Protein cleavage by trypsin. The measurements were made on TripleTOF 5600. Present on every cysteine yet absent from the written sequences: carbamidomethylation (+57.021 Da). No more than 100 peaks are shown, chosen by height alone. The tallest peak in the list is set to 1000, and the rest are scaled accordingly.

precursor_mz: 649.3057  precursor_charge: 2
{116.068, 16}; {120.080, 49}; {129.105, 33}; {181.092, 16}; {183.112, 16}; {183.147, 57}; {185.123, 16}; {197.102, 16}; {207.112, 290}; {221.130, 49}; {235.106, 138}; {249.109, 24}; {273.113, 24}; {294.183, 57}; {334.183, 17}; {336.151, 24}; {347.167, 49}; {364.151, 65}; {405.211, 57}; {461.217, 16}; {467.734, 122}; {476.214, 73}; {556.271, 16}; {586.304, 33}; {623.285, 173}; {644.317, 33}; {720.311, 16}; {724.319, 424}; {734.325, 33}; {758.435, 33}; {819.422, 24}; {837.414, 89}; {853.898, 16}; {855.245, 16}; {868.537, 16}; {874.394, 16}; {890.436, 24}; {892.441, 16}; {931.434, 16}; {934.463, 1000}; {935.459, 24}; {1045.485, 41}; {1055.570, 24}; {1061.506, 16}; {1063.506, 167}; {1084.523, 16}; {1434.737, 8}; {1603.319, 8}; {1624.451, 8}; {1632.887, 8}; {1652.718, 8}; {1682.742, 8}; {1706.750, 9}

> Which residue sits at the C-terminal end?
Arginine, i.e. R.

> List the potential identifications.
1. SFEPITFEGDR: almost certain

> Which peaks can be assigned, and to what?
Imm-F	120.08
a2	207.11
b2	235.11
a3	336.15
y3	347.17
b3	364.15
y8 2+	467.73
y4	476.21
b5-H2O	556.27
y5	623.29
y6	724.32
y7	837.41
y8	934.46
y8 M+1	935.46
y9-H2O	1045.49
y9	1063.51

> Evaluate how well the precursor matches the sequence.
m/z (calc) = 649.3066; error = -1.4 ppm.

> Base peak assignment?
The peak at m/z 934.463 is the ion y8, which here means the last 8 residues (PITFEGDR), charge 1+.

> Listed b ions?
b2 and b3.